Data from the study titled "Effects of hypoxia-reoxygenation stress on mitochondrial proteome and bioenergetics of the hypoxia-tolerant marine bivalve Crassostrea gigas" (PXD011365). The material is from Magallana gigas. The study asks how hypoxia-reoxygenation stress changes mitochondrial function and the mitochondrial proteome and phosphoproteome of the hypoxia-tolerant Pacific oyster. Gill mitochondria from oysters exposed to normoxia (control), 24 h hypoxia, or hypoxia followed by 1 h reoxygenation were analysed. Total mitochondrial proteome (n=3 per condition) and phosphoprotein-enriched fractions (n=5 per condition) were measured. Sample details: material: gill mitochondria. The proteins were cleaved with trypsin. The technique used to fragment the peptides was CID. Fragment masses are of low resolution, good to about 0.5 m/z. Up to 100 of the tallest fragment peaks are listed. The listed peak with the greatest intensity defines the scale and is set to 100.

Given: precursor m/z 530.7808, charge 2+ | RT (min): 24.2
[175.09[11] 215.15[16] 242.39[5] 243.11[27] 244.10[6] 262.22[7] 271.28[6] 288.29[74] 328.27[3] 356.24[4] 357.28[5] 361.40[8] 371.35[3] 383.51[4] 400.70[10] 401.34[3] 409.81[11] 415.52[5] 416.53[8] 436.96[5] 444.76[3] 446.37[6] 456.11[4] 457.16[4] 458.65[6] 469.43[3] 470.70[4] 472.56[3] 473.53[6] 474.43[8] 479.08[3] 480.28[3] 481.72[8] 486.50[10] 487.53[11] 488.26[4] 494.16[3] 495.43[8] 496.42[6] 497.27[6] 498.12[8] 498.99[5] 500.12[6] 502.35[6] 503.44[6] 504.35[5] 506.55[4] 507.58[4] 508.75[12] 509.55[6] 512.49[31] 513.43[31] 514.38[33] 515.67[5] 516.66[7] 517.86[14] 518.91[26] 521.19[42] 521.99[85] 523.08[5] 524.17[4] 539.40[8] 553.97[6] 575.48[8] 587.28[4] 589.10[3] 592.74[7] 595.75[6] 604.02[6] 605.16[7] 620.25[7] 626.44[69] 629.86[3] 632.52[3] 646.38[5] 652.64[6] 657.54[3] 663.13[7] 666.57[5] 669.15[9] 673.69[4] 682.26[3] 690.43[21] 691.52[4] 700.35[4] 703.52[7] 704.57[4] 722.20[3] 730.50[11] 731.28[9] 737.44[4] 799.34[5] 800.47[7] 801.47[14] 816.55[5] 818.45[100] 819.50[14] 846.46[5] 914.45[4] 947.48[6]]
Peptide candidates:
* LEQDTIVDK [high, 99%]
Formula: C45H77N11O18; Calculated monoisotopic mass: 1059.5448 Da; Mass error: +2.1 ppm; Share of listed intensity explained: 38%; Cleavages seen: 8 of 8; Order not fixed by the main ion series: none
Annotation: 818.45 y7+, 521.99 p-H2O++, 288.29 y5++, 243.11 b2+, 690.43 y6+, 215.15 a2+, 819.50 y7+ 13C, 801.47 y7-NH3+, 409.81 y7++, 486.50 b4+, 262.22 y2+, 800.47 y7-H2O+, 947.48 y8+, 691.52 y6+ 13C, 587.28 b5+, 914.45 b8+, 700.35 b6+, 371.35 b3+